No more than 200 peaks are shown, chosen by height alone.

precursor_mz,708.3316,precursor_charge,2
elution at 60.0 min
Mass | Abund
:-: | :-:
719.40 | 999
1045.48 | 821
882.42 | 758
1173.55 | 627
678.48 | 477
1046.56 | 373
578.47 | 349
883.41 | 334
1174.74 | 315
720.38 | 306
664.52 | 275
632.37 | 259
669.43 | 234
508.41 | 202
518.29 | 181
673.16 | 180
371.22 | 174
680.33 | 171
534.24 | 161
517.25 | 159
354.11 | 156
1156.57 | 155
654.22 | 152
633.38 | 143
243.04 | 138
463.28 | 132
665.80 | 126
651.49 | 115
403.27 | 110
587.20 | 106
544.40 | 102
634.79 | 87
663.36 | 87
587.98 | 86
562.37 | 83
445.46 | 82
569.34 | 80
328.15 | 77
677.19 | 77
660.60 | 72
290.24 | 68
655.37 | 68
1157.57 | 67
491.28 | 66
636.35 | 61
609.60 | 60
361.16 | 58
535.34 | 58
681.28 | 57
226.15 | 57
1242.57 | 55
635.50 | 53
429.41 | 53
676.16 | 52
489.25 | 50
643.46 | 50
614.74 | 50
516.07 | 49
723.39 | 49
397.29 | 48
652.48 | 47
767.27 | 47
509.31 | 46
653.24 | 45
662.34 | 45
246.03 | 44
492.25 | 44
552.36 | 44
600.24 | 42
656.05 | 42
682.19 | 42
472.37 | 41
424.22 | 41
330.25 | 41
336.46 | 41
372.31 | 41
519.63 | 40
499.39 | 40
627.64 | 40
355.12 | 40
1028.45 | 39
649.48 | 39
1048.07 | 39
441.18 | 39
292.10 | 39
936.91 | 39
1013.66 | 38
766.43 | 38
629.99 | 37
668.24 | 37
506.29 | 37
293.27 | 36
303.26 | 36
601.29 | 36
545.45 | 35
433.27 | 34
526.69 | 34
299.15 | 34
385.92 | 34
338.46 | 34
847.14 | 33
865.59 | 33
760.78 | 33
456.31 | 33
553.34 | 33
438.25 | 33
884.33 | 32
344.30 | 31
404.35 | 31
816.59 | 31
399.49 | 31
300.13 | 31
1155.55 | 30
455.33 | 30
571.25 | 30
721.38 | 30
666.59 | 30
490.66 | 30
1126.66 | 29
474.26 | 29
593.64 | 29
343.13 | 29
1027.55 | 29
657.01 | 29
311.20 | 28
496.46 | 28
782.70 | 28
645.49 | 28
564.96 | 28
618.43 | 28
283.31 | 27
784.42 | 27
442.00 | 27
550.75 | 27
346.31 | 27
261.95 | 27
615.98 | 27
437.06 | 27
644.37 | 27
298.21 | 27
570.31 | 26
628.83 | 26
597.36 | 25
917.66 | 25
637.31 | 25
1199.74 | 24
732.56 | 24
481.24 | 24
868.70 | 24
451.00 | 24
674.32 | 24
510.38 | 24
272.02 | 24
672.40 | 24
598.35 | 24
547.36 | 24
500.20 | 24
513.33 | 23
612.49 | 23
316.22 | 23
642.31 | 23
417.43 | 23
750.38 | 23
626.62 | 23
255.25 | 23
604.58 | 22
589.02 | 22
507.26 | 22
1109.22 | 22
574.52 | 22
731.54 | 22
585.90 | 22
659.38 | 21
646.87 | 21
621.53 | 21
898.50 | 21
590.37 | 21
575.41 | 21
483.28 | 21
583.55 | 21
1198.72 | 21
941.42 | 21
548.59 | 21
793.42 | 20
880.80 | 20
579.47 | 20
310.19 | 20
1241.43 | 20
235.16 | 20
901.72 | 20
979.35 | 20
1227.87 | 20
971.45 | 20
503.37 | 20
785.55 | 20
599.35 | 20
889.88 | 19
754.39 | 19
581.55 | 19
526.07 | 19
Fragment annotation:
290.24  y2
403.27  y3
518.29  y4
632.37  y5
719.40  y6
882.42  y7
1045.48  y8
1173.55  y9
587.20  y9 2+
673.16  y10 2+
243.04  b2
371.22  b3
534.24  b4
784.42  b6
898.50  b7
1155.55  y9-H2O
1156.57  y9-NH3
578.47  y9-H2O 2+
226.15  b2-NH3
354.11  b3-NH3
517.25  b4-NH3
680.33  b5-NH3
506.29  a4
355.12  b3-NH3 iso1
372.31  b3 iso1
404.35  y3 iso1
535.34  b4 iso1
633.38  y5 iso1
681.28  b5-NH3 iso1
720.38  y6 iso1
883.41  y7 iso1
1046.56  y8 iso1
1157.57  y9-NH3 iso1
1174.74  y9 iso1
Candidates:
  AK(+43.01)QYYSNDLDR (85%)
Elemental formula: C60H90N18O22
Precursor error: +0.7 ppm
Bond coverage: 9 of 10
Precursor neutral mass: 1414.649 Da
Residues the ladder does not order: D10-R11

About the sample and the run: Species in the dataset: Triticum aestivum and [Pennisetum] glaucum subsp. monodii. SDS/phenol protein extraction, SDS-PAGE pre-fractionation, in-gel trypsin digestion; 1 µg peptides on EASY-Spray C18 50 cm column, 90 min gradient, nESI-MS/MS on LTQ Orbitrap Elite, top-20 CID data-dependent acquisition; NSAF label-free quantification. Recorded for this sample: extract: total protein, SDS-PAGE pre-fractionated, in-gel tryptic digest. Protease: trypsin. How were the spectra acquired? On LTQ Orbitrap Elite, using CID. MS2 resolution: low (0.5 m/z tolerance).